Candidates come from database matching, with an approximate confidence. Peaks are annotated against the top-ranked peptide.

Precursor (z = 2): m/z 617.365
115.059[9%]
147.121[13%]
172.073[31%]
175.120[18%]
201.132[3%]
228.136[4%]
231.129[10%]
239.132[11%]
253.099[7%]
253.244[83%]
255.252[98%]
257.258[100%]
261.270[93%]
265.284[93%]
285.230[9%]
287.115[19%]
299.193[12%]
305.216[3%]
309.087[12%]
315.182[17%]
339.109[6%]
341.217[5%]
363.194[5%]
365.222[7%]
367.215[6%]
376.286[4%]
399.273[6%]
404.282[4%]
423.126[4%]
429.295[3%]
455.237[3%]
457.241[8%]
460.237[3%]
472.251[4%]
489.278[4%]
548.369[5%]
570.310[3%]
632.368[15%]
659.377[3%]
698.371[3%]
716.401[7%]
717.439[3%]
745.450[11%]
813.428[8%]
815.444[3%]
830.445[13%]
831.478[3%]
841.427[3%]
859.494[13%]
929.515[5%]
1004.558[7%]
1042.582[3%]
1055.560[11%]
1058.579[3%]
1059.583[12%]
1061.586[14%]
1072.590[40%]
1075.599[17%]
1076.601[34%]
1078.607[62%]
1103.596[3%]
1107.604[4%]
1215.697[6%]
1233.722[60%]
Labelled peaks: y_1 +R 175.120, y_4 +NLS 489.278, y_6 +GL 659.377, y_7 +G 716.401, y_8 +N 830.445, b_1 +(tmtpro)-V 404.282, b_4 +NGG 632.368, b_5 +L 745.450, b_6 +N 859.494, y_4-NH3 472.251, y_8-NH3 813.428, b_8-NH3 1042.582, a_1 376.286, p 1233.722, intact tag 305.216
Best match: (tmtpro)-VNGGLNLSR, probability 90%
Explained intensity: 15%
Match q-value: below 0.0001
Measured neutral mass: 1232.715 Da
Stretches of unproven order: L7-S8

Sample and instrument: Taxonomy: Cricetulus griseus. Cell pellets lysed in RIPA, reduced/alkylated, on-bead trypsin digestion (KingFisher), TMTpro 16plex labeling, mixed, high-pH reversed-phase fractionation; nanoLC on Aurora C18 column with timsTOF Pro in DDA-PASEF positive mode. Recorded for this sample: run type: fraction series; strain: CHO-K1 GS; material: cells; extract: tryptic peptides, high pH reversed-phase fraction; fraction: fraction 3. Peptides were generated by digestion with trypsin. Measured on timsTOF Pro.